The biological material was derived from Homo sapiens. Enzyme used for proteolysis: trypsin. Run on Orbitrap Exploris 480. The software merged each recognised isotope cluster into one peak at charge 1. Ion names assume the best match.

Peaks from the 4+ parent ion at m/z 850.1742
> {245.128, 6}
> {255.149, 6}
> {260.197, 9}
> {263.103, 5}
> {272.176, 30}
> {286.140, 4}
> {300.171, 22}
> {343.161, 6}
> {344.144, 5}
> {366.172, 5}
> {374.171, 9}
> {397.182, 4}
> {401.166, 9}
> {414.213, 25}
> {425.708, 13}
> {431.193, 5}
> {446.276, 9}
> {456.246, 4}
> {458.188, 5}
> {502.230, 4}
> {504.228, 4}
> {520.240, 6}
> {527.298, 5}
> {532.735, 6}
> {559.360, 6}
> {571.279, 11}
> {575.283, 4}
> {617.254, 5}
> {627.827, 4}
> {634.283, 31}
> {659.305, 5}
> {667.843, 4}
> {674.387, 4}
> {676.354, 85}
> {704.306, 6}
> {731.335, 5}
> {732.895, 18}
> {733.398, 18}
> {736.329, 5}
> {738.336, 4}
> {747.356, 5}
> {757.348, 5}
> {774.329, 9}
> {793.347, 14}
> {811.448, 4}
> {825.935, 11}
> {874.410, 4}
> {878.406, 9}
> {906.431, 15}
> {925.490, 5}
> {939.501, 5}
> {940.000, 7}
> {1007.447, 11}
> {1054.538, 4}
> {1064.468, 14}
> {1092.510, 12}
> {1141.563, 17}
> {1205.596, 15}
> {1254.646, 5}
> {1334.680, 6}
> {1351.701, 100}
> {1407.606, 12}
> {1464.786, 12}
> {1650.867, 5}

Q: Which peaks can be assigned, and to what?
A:
260.197	y2 +IK
446.276	y3 +W
559.360	y4 +I
674.387	y5 +D
811.448	y6 +H
925.490	y7 +N
1054.538	y8 +E
1141.563	y9 +S
571.279	y9(2+)
1254.646	y10 +L
627.827	y10(2+)
1351.701	y11 +P
676.354	y11(2+)
1464.786	y12 +I
732.895	y12(2+)
1650.867	y13 +W
825.935	y13(2+)
939.501	y15(2+) +NL
263.103	b2 +FD
520.240	b4 +KE
634.283	b5 +N
731.335	b6 +P
366.172	b6(2+)
878.406	b7 +F
1007.447	b8 +E
504.228	b8(2+)
1064.468	b9 +G
532.735	b9(2+)
1407.606	b12 +LDD
704.306	b12(2+)
874.410	b15(2+) +INL
1334.680	y11-NH3
667.843	y11-NH3(2+)
374.171	b3-NH3
502.230	b4-H2O
617.254	b5-NH3
431.193	b7-NH3(2+)
245.128	int. PF
272.176	int. LW-CO
286.140	int. GLD
300.171	int. LW
343.161	int. DIN
344.144	int. LDD
401.166	int. GLDD
414.213	int. NLW
456.246	int. DINL
458.188	int. DDIN
527.298	int. INLW
659.305	int. PFEGLD
733.398	y12(2+) isotope
940.000	y15(2+) isotope

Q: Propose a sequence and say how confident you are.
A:
1. FDKENPFEGLDDINLWIPLSENHDIWIK, probability 0.99

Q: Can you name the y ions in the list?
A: y2, y3, y4, y5, y6, y7, y8, y9, y10, y11, y12, y13 and y15.

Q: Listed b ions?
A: b2, b4, b5, b6, b7, b8, b9, b12 and b15.

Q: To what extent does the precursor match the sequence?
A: We calculate m/z 850.1739, so the error is +0.3 ppm.

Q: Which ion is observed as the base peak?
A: The ion observed at m/z 1351.701 is y11. It represents the last 11 residues (PLSENHDIWIK), charge 1+.